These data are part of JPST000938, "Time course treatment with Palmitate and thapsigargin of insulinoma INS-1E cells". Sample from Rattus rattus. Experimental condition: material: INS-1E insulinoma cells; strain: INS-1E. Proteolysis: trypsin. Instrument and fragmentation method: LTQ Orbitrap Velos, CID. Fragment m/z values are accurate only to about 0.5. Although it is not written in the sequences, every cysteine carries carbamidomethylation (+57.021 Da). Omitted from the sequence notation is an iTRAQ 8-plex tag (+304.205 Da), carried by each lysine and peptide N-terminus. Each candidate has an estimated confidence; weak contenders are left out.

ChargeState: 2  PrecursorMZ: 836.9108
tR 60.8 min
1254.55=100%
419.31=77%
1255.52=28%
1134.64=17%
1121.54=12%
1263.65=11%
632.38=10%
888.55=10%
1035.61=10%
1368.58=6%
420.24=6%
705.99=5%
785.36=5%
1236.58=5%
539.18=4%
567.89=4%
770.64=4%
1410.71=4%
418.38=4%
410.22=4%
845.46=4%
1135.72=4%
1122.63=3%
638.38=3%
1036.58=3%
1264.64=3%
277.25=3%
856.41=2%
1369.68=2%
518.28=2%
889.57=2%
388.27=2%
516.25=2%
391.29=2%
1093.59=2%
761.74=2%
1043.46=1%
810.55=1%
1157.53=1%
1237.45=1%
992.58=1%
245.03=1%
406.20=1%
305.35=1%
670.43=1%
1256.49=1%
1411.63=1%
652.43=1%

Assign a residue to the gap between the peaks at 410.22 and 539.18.
The gap comes to 128.96. The residue that fits is glutamate (E), residue mass 129.04.

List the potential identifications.
NPPGFAFVEFED
How sure: 99%

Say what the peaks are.
| m/z | ion |
|---|---|
| 1254.55 | y11 |
| 419.31 | b1 |
| 1255.52 | y11 13C |
| 1134.64 | b8 |
| 1263.65 | b9 |
| 888.55 | b6 |
| 1035.61 | b7 |
| 420.24 | b1 13C |
| 785.36 | y6 |
| 1236.58 | y11-H2O |
| 539.18 | y4 |
| 1410.71 | b10 |
| 410.22 | y3 |
| 1135.72 | b8 13C |
| 638.38 | y5 |
| 1036.58 | b7 13C |
| 1264.64 | b9 13C |
| 856.41 | y7 |
| 889.57 | b6 13C |
| 391.29 | a1 |
| 1237.45 | y11-H2O 13C |
| 670.43 | b4 |
| 1411.63 | b10 13C |
| 652.43 | b4-H2O |

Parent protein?
Serine/arginine-rich splicing factor 7 (Srsf7, A6H9R6, Rattus norvegicus), residues 45 to 56 (other genes whose proteins hold it: 3).

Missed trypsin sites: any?
No missed sites.